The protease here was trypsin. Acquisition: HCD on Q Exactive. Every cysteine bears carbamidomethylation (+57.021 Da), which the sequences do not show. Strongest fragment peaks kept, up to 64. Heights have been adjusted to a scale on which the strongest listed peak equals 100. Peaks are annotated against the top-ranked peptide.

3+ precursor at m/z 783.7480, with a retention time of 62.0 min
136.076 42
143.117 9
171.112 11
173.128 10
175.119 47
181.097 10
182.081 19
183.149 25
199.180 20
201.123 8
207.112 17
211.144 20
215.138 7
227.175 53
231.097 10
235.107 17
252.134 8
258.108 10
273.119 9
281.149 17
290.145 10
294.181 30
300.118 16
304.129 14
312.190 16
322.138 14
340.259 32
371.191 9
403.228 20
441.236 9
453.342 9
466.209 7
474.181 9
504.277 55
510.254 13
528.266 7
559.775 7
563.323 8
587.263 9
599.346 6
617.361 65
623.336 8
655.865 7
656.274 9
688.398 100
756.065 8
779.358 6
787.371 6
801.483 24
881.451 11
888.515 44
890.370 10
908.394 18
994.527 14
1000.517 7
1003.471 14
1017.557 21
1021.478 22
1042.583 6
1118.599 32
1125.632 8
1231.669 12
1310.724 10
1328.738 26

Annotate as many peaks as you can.
175.119  y1 +R
290.145  y2 +D
403.228  y3 +I
504.277  y4 +T
617.361  y5 +L
688.398  y6 +A
801.483  y7 +L
888.515  y8 +S
1017.557  y9 +E
1118.599  y10 +T
1328.738  y12 +PL
235.107  b2 +YA
322.138  b3 +S
779.358  b7
908.394  b8 +E
1021.478  b9 +L
273.119  y2-NH3
599.346  y5-H2O
1000.517  y9-NH3
1310.724  y12-H2O
655.865  y12-H2O^2
304.129  b3-H2O
1003.471  b9-H2O
207.112  a2
173.128  int(SL-CO)
183.149  int(LP-CO)
201.123  int(SL)
211.144  int(LP)
215.138  int(LT)
231.097  int(TE)
258.108  int(EQ)
294.181  int(PLT-H2O)
312.190  int(PLT)
371.191  int(QEL)
441.236  int(PLTE)
474.181  int(SEQE)
528.266  int(PLTES)
136.076  Imm-Y

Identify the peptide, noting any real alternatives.
YASLSEQELPLTESLALTIDR - near certain, 99%

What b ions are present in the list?
b2, b3, b7, b8 and b9.

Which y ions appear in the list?
y1, y2, y3, y4, y5, y6, y7, y8, y9, y10 and y12.